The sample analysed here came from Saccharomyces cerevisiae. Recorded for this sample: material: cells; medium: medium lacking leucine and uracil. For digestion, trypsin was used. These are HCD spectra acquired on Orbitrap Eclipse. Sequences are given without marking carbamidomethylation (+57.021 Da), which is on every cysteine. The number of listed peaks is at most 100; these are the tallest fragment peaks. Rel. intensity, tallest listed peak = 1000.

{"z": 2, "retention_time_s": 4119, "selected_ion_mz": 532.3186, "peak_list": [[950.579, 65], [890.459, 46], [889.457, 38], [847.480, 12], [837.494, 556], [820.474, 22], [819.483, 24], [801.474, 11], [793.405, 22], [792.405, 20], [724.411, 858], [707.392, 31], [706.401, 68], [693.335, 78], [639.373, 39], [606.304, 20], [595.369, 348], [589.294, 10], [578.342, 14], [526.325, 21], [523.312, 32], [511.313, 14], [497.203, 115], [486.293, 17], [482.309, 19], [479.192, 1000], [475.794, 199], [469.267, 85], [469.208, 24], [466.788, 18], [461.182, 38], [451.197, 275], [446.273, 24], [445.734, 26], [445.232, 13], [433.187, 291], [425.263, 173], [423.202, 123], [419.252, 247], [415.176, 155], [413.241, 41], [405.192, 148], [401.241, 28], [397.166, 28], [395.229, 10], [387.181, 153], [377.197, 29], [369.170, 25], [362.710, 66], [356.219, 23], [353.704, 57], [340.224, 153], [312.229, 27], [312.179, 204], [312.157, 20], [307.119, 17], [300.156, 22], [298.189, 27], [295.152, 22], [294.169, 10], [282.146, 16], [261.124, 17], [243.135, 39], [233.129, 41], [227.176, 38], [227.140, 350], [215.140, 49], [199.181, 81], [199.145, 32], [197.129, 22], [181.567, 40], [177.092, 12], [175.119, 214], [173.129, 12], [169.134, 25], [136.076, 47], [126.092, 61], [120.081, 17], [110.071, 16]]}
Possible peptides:
1) (+42.01)-ALLEK(+42.01)LHR [near certain]
Molecular formula: C48H82N14O13; Precursor mass error: +3.8 ppm; Backbone bonds with an ion: 7 of 7; Organism: Saccharomyces cerevisiae; Neutral mass: 1062.623 Da; Residues whose order the peaks leave open: none
Peaks accounted for: 724.411 -> y5, 837.494 -> y6, 227.140 -> b2, 595.369 -> y4, 419.252 -> y6++, 175.119 -> y1, 312.179 -> y2, 475.794 -> y7++, 425.263 -> y3, 340.224 -> b3, 469.267 -> b4, 199.181 -> internal-LL-CO, 706.401 -> y5-H2O, 362.710 -> y5++, 950.579 -> y7, 126.092 -> imm K(ac)-NH3, 353.704 -> y5-H2O++, 215.140 -> internal-LE-CO, 413.241 -> internal-LEK(+42.01), 243.135 -> internal-LE, 639.373 -> b5, 227.176 -> internal-LL, 199.145 -> a2, 523.312 -> p-H2O++, 707.392 -> y5-NH3, 312.229 -> a3, 298.189 -> y4++, 819.483 -> y6-H2O, 356.219 -> internal-LLE, 820.474 -> y6-NH3, 295.152 -> y2-NH3, 300.156 -> internal-EK(+42.01), 526.325 -> internal-LLEK(+42.01), 466.788 -> y7-H2O++, 282.146 -> internal-EK(+42.01)-H2O, 110.071 -> imm H, 578.342 -> y4-NH3, 395.229 -> internal-LEK(+42.01)-H2O, 294.169 -> y2-H2O